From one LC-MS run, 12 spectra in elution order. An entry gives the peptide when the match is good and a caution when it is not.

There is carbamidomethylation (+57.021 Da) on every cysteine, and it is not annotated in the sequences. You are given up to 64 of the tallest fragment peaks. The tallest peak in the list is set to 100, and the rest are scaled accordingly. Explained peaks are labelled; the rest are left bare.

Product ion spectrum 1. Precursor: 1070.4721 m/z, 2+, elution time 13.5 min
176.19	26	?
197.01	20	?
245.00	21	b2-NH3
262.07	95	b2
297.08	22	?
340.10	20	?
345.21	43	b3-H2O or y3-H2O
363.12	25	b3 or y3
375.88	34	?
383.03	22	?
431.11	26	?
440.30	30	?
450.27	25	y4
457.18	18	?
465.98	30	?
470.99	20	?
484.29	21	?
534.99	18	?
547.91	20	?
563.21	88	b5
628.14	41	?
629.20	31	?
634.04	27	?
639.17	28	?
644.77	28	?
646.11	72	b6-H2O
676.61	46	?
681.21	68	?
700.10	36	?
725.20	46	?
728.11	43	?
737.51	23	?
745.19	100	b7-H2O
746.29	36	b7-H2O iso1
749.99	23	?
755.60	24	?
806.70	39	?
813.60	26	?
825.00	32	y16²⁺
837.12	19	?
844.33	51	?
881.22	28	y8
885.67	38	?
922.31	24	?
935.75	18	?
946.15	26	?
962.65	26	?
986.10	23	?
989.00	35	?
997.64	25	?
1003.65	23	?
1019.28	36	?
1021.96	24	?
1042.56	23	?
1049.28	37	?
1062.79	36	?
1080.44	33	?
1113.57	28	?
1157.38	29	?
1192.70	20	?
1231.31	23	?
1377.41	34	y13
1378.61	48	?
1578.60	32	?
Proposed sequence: NM(ox)TEATVPNSPTTNDTSSEK (90%)

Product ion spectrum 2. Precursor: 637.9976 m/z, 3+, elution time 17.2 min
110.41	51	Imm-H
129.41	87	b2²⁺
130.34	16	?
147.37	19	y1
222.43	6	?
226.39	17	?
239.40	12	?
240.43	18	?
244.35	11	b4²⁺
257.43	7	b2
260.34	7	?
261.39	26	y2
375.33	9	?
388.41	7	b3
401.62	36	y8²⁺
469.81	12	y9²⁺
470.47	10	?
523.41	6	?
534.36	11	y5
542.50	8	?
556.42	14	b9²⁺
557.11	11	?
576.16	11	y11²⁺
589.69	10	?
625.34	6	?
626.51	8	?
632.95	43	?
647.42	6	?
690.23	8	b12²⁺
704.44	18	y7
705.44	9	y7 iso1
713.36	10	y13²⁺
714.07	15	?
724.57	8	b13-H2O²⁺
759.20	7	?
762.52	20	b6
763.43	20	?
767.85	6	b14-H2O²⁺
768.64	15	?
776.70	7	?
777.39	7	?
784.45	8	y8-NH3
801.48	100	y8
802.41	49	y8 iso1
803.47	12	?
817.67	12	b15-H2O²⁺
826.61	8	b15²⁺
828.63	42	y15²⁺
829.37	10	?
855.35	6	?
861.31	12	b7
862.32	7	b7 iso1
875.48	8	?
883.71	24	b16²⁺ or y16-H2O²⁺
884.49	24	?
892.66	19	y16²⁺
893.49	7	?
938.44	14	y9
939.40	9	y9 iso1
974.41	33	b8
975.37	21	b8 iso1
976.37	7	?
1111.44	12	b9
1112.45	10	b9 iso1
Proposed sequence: KQMVCDVLHPGLSSVNK (99%)

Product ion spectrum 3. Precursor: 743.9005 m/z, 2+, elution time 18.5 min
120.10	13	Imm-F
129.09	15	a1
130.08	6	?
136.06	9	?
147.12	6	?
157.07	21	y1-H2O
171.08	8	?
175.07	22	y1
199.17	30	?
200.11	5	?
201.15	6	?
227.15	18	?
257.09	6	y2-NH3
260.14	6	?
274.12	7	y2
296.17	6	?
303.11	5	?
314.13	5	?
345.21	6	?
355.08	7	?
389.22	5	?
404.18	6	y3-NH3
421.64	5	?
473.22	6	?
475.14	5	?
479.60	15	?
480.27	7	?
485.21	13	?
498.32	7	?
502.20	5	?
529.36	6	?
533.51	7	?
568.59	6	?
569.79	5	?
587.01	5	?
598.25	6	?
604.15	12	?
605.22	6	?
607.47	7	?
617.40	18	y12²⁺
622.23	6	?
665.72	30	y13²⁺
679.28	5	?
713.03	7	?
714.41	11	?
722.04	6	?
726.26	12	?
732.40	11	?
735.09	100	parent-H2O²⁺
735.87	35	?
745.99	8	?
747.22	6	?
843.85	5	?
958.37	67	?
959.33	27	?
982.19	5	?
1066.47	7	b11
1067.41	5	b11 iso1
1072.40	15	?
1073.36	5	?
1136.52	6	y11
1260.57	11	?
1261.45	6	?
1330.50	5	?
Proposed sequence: RPPPGTGNAFAFVR (99%)

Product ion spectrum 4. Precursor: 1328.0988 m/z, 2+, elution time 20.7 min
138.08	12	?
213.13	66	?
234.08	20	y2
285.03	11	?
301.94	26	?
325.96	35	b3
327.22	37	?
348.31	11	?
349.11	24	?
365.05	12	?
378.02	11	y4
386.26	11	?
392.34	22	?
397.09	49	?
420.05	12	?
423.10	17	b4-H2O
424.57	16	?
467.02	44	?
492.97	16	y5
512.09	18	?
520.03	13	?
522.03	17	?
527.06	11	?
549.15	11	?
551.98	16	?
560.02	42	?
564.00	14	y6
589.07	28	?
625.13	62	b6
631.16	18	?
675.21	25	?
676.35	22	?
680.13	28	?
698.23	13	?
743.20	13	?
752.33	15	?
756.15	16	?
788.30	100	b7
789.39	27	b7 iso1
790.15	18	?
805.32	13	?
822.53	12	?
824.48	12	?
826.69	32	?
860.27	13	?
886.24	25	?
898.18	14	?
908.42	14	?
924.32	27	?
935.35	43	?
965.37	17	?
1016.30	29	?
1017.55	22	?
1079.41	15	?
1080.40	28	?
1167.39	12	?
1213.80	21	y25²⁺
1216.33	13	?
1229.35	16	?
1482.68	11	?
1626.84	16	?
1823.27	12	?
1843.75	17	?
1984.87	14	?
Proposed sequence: IDPDLAYPCTSGQANTSTGAAADGSSK (90%)

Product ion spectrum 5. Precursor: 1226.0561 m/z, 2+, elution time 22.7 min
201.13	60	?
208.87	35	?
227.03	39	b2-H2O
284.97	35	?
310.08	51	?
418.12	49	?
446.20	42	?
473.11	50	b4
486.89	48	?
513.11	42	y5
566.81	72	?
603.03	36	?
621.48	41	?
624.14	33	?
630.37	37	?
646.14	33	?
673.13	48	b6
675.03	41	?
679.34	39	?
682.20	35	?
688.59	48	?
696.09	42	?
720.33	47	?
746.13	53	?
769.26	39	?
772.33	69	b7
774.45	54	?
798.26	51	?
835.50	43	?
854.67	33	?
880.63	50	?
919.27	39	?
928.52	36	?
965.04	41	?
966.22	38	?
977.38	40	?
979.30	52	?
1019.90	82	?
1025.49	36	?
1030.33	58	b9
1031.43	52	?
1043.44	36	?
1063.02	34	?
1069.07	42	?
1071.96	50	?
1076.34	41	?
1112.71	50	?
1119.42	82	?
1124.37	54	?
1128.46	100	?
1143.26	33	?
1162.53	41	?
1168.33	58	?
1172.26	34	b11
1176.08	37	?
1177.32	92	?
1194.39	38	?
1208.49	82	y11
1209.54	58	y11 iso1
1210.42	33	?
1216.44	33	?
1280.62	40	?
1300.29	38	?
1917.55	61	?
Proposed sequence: DEEVEAVEEAAAPEPEDQPTPAK (90%)

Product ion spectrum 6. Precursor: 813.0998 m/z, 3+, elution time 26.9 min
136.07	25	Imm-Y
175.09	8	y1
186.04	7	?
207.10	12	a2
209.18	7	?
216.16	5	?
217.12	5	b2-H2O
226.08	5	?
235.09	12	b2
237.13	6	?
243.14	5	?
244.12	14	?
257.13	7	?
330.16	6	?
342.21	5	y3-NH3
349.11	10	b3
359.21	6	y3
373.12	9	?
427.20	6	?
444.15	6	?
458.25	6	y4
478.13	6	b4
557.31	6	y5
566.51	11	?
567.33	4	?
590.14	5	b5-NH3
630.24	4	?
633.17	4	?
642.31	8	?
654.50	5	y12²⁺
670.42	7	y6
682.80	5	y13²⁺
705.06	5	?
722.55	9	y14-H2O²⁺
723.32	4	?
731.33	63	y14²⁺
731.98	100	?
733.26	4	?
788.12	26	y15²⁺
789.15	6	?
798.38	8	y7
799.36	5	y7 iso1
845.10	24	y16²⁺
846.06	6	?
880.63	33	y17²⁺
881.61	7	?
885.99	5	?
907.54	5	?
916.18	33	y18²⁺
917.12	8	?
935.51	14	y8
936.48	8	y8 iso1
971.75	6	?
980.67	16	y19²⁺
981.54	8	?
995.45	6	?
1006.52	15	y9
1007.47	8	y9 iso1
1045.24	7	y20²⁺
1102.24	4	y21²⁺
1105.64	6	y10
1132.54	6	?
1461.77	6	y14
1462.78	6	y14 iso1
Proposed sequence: YANEEAANLPGTTVAHQLVVAIR (99%)

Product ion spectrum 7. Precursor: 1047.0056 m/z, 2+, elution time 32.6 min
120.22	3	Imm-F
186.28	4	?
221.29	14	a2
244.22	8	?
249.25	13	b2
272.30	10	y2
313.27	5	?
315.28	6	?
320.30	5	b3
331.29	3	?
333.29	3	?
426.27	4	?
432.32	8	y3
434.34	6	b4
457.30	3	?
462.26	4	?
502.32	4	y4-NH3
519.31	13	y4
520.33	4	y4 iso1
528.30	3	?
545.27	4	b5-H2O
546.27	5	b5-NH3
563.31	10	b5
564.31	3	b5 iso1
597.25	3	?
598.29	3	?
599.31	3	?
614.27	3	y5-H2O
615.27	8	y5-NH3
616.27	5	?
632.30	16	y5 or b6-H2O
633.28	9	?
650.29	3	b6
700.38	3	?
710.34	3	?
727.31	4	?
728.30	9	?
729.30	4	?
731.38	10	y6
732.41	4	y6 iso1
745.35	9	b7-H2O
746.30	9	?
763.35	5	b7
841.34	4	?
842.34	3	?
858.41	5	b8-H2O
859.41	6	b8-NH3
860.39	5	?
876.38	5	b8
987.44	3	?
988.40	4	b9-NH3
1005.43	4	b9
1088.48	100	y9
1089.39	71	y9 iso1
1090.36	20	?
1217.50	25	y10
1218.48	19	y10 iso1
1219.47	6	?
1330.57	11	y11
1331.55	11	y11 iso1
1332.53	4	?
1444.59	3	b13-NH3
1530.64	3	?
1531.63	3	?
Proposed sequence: TFANESLLEPMEVLSCPR (99%)

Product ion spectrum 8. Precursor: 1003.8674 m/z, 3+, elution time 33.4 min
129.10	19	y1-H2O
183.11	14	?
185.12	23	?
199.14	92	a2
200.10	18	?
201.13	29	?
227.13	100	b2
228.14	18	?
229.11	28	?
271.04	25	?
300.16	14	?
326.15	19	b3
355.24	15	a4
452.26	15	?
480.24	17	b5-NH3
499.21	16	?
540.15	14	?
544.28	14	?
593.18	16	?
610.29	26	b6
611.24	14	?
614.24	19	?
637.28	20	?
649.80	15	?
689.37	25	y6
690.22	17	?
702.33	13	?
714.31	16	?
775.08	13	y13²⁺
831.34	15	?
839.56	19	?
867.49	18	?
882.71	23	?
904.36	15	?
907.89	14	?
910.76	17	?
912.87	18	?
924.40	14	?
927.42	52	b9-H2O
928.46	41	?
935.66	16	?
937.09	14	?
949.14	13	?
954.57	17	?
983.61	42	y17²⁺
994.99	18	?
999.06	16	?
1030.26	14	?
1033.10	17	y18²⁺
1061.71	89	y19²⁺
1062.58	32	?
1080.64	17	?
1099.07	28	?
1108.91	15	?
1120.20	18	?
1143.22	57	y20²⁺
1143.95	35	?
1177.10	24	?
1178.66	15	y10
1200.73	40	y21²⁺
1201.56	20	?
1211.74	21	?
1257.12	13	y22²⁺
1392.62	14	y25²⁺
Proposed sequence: LIVGNLDYGVSNTDIKELFNDFGPIKK (90%)

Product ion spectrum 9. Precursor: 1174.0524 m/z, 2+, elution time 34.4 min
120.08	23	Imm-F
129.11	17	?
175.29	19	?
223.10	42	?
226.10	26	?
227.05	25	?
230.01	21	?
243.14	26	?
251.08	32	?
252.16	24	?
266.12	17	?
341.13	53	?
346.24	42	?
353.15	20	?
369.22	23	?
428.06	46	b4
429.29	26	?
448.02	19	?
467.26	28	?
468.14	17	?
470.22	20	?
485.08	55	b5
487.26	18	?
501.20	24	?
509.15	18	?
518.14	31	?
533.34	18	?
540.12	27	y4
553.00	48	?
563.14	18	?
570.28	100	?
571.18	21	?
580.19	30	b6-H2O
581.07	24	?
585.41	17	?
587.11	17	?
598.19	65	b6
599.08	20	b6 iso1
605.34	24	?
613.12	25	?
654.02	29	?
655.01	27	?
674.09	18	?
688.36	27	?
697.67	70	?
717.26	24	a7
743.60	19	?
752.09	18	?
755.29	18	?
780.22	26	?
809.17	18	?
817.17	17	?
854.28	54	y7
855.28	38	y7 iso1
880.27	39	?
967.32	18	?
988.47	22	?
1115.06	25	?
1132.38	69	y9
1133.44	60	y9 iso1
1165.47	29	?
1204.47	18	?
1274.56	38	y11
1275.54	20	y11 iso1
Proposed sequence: SPQDGIFAGTVAAYDSLNAMYR (90%)

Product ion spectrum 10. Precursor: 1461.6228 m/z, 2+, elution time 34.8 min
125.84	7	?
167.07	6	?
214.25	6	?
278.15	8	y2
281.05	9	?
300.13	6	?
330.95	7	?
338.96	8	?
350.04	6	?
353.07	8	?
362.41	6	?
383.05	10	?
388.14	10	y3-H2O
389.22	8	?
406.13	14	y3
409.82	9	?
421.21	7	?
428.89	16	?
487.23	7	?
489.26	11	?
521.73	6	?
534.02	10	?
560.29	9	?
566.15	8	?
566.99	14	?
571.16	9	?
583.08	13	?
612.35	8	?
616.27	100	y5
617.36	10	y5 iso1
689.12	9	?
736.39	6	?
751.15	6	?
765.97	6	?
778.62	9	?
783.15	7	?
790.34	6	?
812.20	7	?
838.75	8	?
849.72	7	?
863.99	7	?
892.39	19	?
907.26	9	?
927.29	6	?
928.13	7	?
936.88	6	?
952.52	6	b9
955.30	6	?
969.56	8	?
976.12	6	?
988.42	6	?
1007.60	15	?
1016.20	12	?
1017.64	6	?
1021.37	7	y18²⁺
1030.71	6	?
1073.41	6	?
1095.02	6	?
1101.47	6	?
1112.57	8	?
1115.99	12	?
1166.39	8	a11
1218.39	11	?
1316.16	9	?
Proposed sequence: LSSDTDFDALEEGGMFDEDTMPIQMK (60%)

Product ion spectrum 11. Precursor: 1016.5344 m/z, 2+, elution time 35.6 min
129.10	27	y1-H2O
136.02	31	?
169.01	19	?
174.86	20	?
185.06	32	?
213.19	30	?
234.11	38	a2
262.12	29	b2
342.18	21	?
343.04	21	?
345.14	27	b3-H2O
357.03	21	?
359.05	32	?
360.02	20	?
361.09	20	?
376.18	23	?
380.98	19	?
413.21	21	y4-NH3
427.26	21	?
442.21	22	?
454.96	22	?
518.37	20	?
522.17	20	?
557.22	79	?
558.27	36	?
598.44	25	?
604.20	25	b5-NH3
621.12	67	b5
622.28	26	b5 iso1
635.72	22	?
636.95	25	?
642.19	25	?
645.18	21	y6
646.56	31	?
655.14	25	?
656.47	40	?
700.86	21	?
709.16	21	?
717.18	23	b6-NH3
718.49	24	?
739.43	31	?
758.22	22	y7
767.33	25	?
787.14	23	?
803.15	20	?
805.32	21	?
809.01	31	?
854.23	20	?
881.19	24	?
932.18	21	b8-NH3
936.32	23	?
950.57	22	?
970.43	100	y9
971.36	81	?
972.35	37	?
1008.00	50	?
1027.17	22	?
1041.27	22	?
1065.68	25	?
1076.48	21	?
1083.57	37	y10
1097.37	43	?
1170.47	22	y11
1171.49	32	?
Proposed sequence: NFTEELQSIPDIQSLIGK (90%)

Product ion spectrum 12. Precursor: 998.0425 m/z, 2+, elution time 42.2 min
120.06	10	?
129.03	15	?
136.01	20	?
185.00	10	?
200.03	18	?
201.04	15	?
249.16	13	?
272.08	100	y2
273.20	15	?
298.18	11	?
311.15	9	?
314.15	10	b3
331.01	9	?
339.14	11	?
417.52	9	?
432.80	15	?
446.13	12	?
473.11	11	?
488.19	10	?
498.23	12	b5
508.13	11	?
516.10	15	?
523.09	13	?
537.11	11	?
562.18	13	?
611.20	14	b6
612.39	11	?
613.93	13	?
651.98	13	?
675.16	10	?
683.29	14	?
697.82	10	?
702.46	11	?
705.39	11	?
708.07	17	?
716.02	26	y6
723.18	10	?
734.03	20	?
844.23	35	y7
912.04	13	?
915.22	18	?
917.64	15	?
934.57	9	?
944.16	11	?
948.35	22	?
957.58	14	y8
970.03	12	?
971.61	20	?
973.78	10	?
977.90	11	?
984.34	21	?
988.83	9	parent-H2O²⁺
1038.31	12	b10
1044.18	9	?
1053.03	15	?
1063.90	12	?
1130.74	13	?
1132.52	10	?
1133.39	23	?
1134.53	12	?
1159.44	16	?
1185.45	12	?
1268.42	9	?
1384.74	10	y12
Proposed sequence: AELLALAENLIQSELDPR (90%)

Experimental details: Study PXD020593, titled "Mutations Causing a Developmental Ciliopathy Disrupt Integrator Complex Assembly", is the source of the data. Species listed for the study: Drosophila melanogaster and Homo sapiens. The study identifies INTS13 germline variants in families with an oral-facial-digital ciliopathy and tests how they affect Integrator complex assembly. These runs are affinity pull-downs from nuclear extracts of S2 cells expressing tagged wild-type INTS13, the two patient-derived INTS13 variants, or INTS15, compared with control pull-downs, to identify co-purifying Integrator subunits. The protein sample was treated with trypsin for digestion. These spectra were measured on Orbitrap Fusion. The fragment scans are low resolution (about ±0.5 m/z).